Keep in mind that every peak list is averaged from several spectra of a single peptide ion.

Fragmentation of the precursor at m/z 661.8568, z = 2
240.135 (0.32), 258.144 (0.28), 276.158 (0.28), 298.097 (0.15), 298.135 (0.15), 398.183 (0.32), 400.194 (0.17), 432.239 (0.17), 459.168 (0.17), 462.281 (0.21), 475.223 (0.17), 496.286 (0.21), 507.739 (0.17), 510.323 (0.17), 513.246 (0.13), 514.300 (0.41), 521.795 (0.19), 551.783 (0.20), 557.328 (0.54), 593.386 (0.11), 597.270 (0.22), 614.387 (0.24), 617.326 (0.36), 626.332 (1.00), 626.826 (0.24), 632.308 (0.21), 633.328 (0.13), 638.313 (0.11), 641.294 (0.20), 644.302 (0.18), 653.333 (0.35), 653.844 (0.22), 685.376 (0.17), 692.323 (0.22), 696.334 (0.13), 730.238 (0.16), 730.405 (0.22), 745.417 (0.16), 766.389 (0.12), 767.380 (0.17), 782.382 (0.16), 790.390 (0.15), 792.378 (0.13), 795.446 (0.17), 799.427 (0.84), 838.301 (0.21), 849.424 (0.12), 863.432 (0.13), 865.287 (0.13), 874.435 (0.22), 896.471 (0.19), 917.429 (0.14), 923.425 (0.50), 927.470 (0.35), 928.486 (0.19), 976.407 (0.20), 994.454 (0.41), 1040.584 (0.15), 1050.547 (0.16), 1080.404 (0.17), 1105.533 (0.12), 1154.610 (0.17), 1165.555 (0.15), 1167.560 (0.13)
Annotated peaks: 626.332 (y11^2), 799.427 (y7), 557.328 (y5), 617.326 (y11-H2O^2), 653.333 (parent-NH3^2), 927.470 (y8), 258.144 (y2-H2O), 276.158 (y2), 626.826 (y11^2 isotope), 653.844 (parent-NH3^2 isotope), 928.486 (y8 isotope), 685.376 (y6), 1154.610 (y10), 782.382 (y7-NH3), 1040.584 (y9), 917.429 (b9-NH3), 863.432 (b8), 766.389 (b7), 638.313 (b6)
Proposed sequence: APNLQNQPALEK (99%)
Modified residues: none; Explained intensity: 40%

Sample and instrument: The sample is from Zea mays. The technique used to fragment the peptides was CID.